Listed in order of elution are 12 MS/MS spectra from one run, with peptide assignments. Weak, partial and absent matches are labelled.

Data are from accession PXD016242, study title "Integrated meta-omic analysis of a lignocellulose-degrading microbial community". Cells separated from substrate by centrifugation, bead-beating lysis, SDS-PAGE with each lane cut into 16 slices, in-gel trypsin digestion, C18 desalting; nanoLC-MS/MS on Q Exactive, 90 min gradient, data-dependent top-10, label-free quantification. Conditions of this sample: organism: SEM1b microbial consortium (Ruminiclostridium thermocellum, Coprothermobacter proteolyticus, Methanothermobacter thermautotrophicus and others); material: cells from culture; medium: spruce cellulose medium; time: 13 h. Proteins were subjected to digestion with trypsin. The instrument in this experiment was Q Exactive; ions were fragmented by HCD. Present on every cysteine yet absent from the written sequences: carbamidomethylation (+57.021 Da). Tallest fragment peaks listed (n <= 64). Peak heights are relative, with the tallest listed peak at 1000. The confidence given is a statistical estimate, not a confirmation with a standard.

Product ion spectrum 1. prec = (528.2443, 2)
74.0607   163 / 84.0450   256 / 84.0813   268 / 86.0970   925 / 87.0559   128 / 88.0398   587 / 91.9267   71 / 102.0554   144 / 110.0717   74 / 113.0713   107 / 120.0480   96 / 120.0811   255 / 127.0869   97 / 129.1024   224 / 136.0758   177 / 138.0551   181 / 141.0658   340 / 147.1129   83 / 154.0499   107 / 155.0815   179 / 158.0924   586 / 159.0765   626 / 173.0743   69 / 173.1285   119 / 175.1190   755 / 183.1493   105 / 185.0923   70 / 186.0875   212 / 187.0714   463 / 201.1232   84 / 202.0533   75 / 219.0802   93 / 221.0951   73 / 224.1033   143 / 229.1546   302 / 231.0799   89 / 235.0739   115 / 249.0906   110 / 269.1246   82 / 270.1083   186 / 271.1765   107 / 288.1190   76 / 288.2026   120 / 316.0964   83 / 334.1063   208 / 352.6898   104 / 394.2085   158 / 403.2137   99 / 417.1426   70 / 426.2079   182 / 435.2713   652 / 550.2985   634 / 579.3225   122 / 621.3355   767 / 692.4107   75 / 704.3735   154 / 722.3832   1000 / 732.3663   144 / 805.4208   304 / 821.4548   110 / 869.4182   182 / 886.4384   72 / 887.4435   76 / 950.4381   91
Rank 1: N[+0.9840]AM[+15.9949]TADFLR [0.98]
Stretches of unproven order: N1-A2
What each peak is:
722.38	y6
86.10	Imm-L/I
621.34	y5
175.12	y1
435.27	y3
550.30	y4
159.08	a2
88.04	a1
158.09	y1-NH3
187.07	b2
805.42	y7-CH4SO
120.08	Imm-F
334.11	b3
270.11	b3-CH4SO
426.21	y7-H2O 2+
869.42	y7
74.06	Imm-T
704.37	y6-H2O
288.20	y2
249.09	M[+15.9949]T internal
271.18	y2-NH3
352.69	y6-H2O 2+
219.08	AM[+15.9949] internal
231.08	M[+15.9949]T-H2O internal
316.10	b3-H2O
288.12	TAD internal
221.10	M[+15.9949]T-CO internal
417.14	b4-H2O

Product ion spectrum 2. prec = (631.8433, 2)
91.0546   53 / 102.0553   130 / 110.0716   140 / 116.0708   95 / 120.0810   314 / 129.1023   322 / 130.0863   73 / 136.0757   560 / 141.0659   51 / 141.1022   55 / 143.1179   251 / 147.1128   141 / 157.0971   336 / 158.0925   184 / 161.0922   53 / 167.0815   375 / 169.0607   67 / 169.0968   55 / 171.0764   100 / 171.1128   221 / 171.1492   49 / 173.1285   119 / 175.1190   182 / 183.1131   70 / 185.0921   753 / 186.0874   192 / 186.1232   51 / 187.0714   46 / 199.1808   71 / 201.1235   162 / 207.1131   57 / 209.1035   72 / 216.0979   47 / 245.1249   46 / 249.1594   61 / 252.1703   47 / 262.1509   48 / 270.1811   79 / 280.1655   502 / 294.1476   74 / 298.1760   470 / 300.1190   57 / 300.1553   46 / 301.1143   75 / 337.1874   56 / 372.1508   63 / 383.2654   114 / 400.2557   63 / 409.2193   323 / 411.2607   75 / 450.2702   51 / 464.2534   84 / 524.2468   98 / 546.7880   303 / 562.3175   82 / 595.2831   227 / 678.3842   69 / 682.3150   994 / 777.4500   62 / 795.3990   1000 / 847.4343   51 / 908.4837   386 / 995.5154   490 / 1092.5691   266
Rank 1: NADALVTLGIM[+15.9949]K via the M+1 peak [0.90]
Stretches of unproven order: N1-A2, T7-L8, G9-I10
What each peak is:
129.10	y1-H2O
186.09	b2
158.09	a2
147.11	y1
464.25	y4
301.11	b3
294.15	y2
130.09	y1-NH3
678.38	y6
169.06	b2-NH3
400.26	y4-CH4SO
372.15	b4
777.45	y7

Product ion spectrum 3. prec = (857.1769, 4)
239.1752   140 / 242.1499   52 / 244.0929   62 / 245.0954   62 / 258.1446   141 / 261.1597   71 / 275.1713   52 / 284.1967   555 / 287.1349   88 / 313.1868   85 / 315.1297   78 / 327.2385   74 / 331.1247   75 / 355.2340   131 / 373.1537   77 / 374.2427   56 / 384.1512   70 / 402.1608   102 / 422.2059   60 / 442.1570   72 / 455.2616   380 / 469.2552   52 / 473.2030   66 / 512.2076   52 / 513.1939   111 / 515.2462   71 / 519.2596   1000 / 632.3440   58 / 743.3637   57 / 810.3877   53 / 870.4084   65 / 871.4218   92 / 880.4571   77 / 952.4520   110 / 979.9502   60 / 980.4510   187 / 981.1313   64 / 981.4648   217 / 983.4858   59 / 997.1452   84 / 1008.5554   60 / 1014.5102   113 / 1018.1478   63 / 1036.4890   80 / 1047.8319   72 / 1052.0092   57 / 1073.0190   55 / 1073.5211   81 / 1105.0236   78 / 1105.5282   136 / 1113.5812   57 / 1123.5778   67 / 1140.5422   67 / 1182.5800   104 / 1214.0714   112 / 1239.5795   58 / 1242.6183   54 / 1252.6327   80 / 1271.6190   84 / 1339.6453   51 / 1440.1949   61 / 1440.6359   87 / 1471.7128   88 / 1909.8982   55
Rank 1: GLLAQSGADAIFAHIGYGENWEDKTFIPM[+15.9949]QK via the M+2 peak [0.98]
Stretches of unproven order: G1-L3, S6-I11, G16-W21, T25-F26, Q30-K31
What each peak is:
519.26	y4
284.20	b3
455.26	y4-CH4SO
981.46	y26 3+ isotope
980.45	y16 2+ isotope
258.14	y2-NH3
1105.53	y18 2+ isotope
355.23	b4
1214.07	y20 2+
287.13	AQS internal
313.19	LAQ internal
1073.52	y18-CH4SO 2+ isotope
1036.49	y17 2+
1252.63	y10
315.13	GADA internal
1105.02	y18 2+
373.15	PM[+15.9949]Q internal
880.46	y7
331.12	SGAD internal
327.24	a4
261.16	IF internal
1123.58	y9
1140.54	y19 2+
981.13	y26 3+
244.09	EN internal
245.10	PM[+15.9949] internal
1008.56	y8
422.21	y3
979.95	y16 2+
632.34	y5
1073.02	y18-CH4SO 2+
275.17	y2
469.26	IFAH internal

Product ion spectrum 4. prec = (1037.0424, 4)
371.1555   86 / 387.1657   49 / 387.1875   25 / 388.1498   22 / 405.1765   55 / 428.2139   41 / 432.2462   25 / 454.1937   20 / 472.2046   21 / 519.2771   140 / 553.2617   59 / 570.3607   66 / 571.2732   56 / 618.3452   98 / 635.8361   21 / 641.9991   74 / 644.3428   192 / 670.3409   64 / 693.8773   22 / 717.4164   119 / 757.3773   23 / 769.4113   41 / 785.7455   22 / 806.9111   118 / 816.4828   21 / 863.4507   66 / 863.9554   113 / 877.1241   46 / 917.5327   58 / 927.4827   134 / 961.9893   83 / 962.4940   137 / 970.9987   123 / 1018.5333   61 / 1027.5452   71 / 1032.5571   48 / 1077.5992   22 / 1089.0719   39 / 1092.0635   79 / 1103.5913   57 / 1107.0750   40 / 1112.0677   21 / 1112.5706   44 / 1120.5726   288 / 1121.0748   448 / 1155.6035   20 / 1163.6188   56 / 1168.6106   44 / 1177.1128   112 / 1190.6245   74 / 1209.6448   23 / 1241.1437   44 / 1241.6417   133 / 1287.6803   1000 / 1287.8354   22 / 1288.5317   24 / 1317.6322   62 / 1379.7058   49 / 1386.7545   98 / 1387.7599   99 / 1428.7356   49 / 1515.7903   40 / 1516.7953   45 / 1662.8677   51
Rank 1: GKDLQM[+15.9949]SLGFSHPVVIQSIEGIQFQ[+0.9840]VPSADTVVVSGIDK via the M+2 peak [0.80]; alternatively GKDLQM[+15.9949]SLGFSHPVVIQSIEGIQ[+0.9840]FQVPSADTVVVSGIDK via the M+2 peak [0.05]; alternatively none of these [0.15]
What each peak is, assuming the first:
1287.68	y13
1121.07	b21 2+ isotope
1120.57	b21 2+
644.34	y13 2+
519.28	y5
962.49	b18-NH3 2+
927.48	b17 2+
1241.64	b23 2+ isotope
971.00	b18 2+
717.42	y7
806.91	b15 2+
863.96	b16 2+ isotope
1177.11	b22 2+
1387.76	y14 isotope
1386.75	y14
618.35	y6
371.16	PSAD internal
961.99	b18-H2O 2+
1092.06	b20 2+
1190.62	y12
1027.55	b19 2+
863.45	b16 2+
1317.63	b12
1018.53	b19-H2O 2+
917.53	y9
1103.59	y11
571.27	PSADTV internal
405.18	QFQ[+0.9840] internal
1662.87	y16
1428.74	b26 2+
1032.56	y10
1516.80	y29-H2O 2+
1241.14	b23 2+
1112.57	b21-NH3 2+ isotope
1168.61	b22-NH3 2+
428.21	EGIQ internal
1515.79	y15
387.19	SIEG internal
432.25	y4
757.38	b14 2+
693.88	y14 2+
472.20	PSADT internal
816.48	y8
635.84	y13-NH3 2+
1112.07	b21-NH3 2+

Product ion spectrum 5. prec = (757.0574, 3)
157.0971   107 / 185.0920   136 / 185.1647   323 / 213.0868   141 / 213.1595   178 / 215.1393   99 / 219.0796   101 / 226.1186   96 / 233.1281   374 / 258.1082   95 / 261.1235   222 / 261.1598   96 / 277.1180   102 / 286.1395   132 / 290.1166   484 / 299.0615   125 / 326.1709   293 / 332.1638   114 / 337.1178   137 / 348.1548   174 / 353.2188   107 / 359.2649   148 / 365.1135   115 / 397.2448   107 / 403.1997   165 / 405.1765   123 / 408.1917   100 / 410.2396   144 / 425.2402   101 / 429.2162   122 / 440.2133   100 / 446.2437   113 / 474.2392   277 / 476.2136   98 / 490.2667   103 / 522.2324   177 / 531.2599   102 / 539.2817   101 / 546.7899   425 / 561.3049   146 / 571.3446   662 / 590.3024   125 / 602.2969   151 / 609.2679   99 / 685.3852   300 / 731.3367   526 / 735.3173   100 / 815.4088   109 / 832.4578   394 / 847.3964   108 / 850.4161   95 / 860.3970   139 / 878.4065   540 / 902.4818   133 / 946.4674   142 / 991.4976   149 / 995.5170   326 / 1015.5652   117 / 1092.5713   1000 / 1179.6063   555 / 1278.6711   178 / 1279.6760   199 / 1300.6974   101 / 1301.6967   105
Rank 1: unknown

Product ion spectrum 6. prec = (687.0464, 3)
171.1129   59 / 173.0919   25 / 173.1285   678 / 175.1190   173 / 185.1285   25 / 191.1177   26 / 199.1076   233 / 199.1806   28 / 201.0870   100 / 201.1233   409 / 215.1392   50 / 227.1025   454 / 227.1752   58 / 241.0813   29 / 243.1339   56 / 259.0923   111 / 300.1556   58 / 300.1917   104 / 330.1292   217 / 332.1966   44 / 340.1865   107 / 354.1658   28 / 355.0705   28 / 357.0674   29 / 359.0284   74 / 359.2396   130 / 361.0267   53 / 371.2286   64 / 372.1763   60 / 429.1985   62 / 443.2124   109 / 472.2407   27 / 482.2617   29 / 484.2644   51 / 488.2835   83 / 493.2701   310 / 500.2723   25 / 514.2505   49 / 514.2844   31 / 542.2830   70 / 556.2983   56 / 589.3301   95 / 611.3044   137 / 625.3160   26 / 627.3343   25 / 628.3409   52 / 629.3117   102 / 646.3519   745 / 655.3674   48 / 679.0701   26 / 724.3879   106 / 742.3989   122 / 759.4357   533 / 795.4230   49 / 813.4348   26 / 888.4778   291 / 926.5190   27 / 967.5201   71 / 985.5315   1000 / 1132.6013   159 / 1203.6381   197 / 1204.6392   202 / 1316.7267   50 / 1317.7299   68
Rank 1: SIVAEELIAFPELGTEAIR via the M+1 peak [0.99]
Stretches of unproven order: S1-I2, A17-I18
What each peak is:
985.53	y9
646.35	y6
173.13	a2
759.44	y7
227.10	PE internal
201.12	b2
493.27	y9 2+
888.48	y8
199.11	PE-CO internal
330.13	AEE internal
1204.64	y11 isotope
1203.64	y11
175.12	y1
1132.60	y10
611.30	b6-H2O
359.24	y3
742.40	b7
259.09	EE internal
443.21	AEEL internal
340.19	PEL internal
724.39	b7-H2O
300.19	b3
629.31	b6
201.09	AE internal
589.33	y5
488.28	y4
967.52	y9-H2O
1317.73	y12 isotope
371.23	b4
429.20	VAEE internal
372.18	EEL internal
171.11	VA internal
300.16	VAE internal
227.18	LI internal
243.13	EL internal
628.34	y6-H2O
484.26	y9-H2O 2+
215.14	EL-CO internal
1316.73	y12
332.20	IAF internal
482.26	b5-H2O
241.08	EE-H2O internal
354.17	EEL-H2O internal
199.18	LI-CO internal
926.52	b9
173.09	AE-CO internal
500.27	b5
185.13	IA internal

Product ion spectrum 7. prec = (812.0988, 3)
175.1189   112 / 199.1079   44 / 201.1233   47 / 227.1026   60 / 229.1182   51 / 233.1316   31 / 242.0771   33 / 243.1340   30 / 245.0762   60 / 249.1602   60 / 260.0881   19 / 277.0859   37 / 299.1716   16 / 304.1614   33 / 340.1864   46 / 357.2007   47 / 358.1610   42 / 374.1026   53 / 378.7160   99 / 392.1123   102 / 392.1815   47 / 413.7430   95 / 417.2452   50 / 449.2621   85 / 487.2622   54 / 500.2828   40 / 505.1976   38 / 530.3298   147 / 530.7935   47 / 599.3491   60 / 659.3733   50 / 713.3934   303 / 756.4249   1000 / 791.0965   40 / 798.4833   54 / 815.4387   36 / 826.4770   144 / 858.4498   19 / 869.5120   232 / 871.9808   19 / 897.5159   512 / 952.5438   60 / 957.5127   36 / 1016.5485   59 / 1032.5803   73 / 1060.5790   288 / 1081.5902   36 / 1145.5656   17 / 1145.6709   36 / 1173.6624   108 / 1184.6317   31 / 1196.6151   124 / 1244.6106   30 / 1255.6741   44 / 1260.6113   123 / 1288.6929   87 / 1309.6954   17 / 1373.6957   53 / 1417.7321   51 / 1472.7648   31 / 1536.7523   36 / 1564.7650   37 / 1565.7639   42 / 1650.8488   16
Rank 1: RLETVNLAYLDEM[+15.9949]IPELLER via the M+1 peak [0.99]
Stretches of unproven order: R1-T4
What each peak is:
756.42	y6
897.52	b8
713.39	b6
1060.58	b9
869.51	y7
530.33	y4
826.48	b7
1196.62	y10-CH4SO
1260.61	y10
175.12	y1
1173.66	b10
392.11	DEM[+15.9949] internal
378.72	y6 2+
413.74	b7 2+
1288.69	b11
449.26	b8 2+
1032.58	a9
245.08	DE internal
952.54	y8-CH4SO
227.10	PE internal
599.35	b5
1016.55	y8
798.48	a7
1373.70	y11
374.10	DEM[+15.9949]-H2O internal
229.12	LD internal
1417.73	b12
417.25	y3
659.37	y5
530.79	b9 2+
201.12	TV internal
357.20	b6 2+
392.18	YLD internal
340.19	IPE internal
199.11	PE-CO internal
358.16	LDE internal
1565.76	b13 isotope
500.28	b4
505.20	LDEM[+15.9949] internal
277.09	EM[+15.9949] internal
1564.77	b13
1081.59	y9-CH4SO
1145.67	a10
1536.75	y12
304.16	y2
1472.76	y12-CH4SO
243.13	LE internal
1309.70	y11-CH4SO
299.17	NLA internal

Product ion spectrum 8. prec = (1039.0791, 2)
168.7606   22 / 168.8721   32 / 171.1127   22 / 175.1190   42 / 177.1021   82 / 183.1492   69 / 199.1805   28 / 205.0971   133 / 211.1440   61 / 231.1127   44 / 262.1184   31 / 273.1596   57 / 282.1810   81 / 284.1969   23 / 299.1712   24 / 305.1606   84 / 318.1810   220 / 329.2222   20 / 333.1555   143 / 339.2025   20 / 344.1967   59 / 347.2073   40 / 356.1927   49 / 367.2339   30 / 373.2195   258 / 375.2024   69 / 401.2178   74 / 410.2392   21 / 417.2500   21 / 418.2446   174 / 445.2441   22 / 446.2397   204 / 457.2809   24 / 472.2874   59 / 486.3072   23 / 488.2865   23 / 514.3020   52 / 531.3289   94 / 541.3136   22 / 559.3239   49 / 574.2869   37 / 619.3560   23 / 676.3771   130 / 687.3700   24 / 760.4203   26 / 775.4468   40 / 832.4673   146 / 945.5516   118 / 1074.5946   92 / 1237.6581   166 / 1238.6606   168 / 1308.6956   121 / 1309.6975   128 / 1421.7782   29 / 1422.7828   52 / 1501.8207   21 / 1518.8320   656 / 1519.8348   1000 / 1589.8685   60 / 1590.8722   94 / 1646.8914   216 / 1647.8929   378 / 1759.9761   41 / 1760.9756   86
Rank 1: GFIIGAPIAYELGAGFVP[+15.9949]IR [0.70]; alternatively none of these [0.30]
What each peak is:
1519.83	y14 isotope
1518.83	y14
1647.89	y16 isotope
318.18	b3
1646.89	y16
1238.66	y11 isotope
1237.66	y11
832.47	y8
333.16	GAGF internal
205.10	b2
1309.70	y12 isotope
1308.70	y12
945.55	y9
531.33	a6
1590.87	y15 isotope
1074.59	y10
177.10	a2
282.18	API internal
375.20	AGFV internal
1589.87	y15
559.32	b6
175.12	y1
1759.98	y17
775.45	y7
574.29	PIAYE internal
1421.78	y13
687.37	PIAYEL internal
299.17	LGAG internal
284.20	IIG internal
488.29	b5
541.31	b6-H2O
445.24	PIAY internal
339.20	IGAP internal

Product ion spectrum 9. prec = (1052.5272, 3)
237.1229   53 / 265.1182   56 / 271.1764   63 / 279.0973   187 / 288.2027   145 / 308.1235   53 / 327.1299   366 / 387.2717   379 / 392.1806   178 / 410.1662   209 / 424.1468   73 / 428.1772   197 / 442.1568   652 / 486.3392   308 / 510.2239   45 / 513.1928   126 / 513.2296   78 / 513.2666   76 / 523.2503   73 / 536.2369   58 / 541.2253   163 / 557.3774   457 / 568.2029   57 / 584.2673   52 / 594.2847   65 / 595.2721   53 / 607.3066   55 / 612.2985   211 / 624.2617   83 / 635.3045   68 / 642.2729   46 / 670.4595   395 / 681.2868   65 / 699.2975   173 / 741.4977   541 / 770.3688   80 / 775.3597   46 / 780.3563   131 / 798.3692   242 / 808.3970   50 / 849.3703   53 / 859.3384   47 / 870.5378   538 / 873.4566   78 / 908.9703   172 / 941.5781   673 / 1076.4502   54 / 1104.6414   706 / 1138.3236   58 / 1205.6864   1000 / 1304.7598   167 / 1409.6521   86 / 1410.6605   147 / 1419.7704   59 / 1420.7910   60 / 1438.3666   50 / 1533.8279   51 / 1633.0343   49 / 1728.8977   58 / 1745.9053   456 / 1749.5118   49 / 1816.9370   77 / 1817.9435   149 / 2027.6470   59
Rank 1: YDLVSGYPDNTIAPDNDVTYAEALAVVIR via the M+1 peak [0.95]
Stretches of unproven order: Y1-D2, V4-G6, P8-I12, P14-D15, I28-R29
What each peak is:
1205.69	y11
1104.64	y10
941.58	y9
442.16	PDND internal
741.50	y7
870.54	y8
557.38	y5
1745.91	y16
670.46	y6
387.27	y3
327.13	PDN internal
486.34	y4
798.37	b7
612.30	PDNTIA internal
428.18	PDNT internal
279.10	b2
392.18	b3
908.97	y17 2+
1304.76	y12
541.23	PDNDV internal
1817.94	y17 isotope
1410.66	b13 isotope
288.20	y2
780.36	b7-H2O
1409.65	b13
770.37	a7
873.46	y16 2+
1816.94	y17
635.30	b6
271.18	y2-NH3
1419.77	y13
265.12	TY internal
607.31	a6
308.12	SGY internal
237.12	TY-CO internal
1533.83	y14
642.27	PDNDVT internal

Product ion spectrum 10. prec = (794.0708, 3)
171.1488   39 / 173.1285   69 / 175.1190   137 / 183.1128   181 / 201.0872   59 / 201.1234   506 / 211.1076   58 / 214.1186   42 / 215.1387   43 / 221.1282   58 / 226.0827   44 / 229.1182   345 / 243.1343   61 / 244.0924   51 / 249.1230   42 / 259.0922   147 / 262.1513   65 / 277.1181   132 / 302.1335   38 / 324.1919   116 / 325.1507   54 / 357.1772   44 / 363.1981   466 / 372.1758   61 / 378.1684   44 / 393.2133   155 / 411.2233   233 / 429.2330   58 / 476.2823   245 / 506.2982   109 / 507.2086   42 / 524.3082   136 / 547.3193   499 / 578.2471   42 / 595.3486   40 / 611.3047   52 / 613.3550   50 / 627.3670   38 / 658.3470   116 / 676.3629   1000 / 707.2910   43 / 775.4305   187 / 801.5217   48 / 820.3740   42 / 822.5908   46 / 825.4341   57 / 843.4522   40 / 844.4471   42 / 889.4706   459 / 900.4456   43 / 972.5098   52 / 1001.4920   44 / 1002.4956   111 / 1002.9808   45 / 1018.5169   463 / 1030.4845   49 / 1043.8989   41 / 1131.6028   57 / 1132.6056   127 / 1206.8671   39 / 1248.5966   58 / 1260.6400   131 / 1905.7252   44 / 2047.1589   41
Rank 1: EVLSLAETFEEIENVEAITSR via the M+1 peak [0.99]
Stretches of unproven order: E1-V2, L3-S4, L5-A6, E7-T8, F9-E10
What each peak is:
676.36	y6
201.12	a2
547.32	y5
363.20	y3
1018.52	y9
889.47	y8
229.12	b2
476.28	y4
411.22	b4-H2O
775.43	y7
259.09	EE internal
175.12	y1
524.31	b5-H2O
277.12	FE internal
1260.64	y11
1132.61	y10 isotope
324.19	b3-H2O
658.35	y6-H2O
1002.50	y9-NH3 isotope
262.15	y2
372.18	EEI internal
243.13	EI internal
201.09	AE internal
211.11	b2-H2O
1248.60	b11
221.13	TF-CO internal
429.23	b4
825.43	b8-H2O
1131.60	y10
972.51	b9-H2O
244.09	EN internal
613.36	b6
1001.49	y9-NH3
378.17	ETF internal
357.18	IEN internal
226.08	EN-H2O internal
215.14	IT internal
507.21	ETFE internal
249.12	TF internal
214.12	NV internal
843.45	b8
595.35	b6-H2O
302.13	AET internal

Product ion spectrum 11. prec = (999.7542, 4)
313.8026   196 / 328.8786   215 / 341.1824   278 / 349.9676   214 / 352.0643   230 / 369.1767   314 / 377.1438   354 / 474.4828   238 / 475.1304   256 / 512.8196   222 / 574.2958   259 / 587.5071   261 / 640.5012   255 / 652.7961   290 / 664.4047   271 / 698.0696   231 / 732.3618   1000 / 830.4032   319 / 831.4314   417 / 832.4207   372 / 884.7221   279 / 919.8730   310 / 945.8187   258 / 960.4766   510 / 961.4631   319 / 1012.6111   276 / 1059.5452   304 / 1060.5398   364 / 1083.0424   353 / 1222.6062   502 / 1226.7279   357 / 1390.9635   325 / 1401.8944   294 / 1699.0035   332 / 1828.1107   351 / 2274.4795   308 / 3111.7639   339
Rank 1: NFDVLNEATGLADRGTFIIDPDGVIQYVEVSAENVGR via the M+2 peak [0.55]; alternatively none of these [0.45]
What each peak is:
732.36	y7
960.48	y9
1222.61	y11
831.43	y8
1060.54	y10 isotope
377.14	b3
369.18	PDGV internal
1059.55	y10
574.30	y5

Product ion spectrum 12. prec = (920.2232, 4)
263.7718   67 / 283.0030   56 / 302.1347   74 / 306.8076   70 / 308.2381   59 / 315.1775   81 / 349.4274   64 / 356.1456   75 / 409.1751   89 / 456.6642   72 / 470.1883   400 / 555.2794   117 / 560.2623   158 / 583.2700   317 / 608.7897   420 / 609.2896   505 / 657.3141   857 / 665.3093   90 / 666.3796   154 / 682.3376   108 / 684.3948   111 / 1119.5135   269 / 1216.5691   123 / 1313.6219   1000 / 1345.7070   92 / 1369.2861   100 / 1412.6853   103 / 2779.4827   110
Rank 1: DVSVGLIVDSVAEVVSIPEENIVPPPEANTGFNNR via the M+1 peak [0.50]; alternatively DVSVGLIVDSVAEVVSIPEEN[+0.9840]IVPPPEANTGFNNR [0.10]; alternatively none of these [0.40]
What each peak is, assuming the first:
1313.62	y12
657.31	y12 2+
609.29	y11 2+ isotope
608.79	y11 2+
470.19	PEEN internal
583.27	PEENI internal
1119.51	y10
560.26	y10 2+
666.38	b7-H2O
1216.57	y11
684.39	b7
682.34	PEENIV internal
1412.69	y13
356.15	PEE internal
302.13	b3